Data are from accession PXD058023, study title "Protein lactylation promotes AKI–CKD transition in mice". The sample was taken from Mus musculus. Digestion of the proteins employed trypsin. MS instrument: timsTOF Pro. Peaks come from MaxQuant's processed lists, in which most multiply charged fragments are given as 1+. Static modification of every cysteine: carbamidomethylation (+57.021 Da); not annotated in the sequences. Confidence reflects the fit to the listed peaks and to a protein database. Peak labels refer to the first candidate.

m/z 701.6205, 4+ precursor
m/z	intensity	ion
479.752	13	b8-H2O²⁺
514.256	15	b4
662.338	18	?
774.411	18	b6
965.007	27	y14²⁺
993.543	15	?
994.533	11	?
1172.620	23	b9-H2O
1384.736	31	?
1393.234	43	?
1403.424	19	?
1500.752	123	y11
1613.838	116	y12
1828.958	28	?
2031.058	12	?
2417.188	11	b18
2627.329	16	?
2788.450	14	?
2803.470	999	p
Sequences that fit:
- REDIFLTTK[hydroxyisobutyryl]LWCTFHRPELVR, probability 0.40
- another sequence or form, probability 0.60
Measured neutral mass: 2802.453 Da